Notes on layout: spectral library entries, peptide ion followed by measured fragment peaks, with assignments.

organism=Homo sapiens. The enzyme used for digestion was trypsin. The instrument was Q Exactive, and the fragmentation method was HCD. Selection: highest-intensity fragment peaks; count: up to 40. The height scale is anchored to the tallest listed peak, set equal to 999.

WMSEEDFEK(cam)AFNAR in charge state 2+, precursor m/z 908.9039
- 120.082 / 142 [Imm-F]
- 130.066 / 121
- 136.076 / 137
- 144.081 / 164
- 149.071 / 490
- 159.092 / 576 [Imm-W]
- 170.061 / 174
- 175.120 / 297 [y1]
- 217.082 / 210 [internal SE]
- 218.101 / 349
- 225.103 / 88
- 242.129 / 283
- 246.157 / 150 [y2]
- 273.106 / 101
- 290.133 / 722 [a2]
- 301.101 / 90
- 318.128 / 299 [b2]
- 346.124 / 97 [internal SEE]
- 360.200 / 251 [y3]
- 370.122 / 113
- 405.160 / 146 [b3]
- 461.153 / 115 [internal SEED]
- 507.270 / 416 [y4]
- 520.271 / 109 [y8++]
- 577.787 / 95 [y9++]
- 578.306 / 735 [y5]
- 642.310 / 132 [y10++]
- 706.826 / 85 [y11++]
- 750.344 / 537 [y12++]
- 763.424 / 545 [y6]
- 815.866 / 262 [y13++]
- 892.468 / 431 [y7]
- 899.913 / 90
- 900.393 / 195 [p-NH3++]
- 1039.536 / 552 [y8]
- 1154.563 / 534 [y9]
- 1283.607 / 444 [y10]
- 1412.647 / 216 [y11]
- 1499.681 / 999 [y12]
- 1630.720 / 156 [y13]
Est. probability: 90%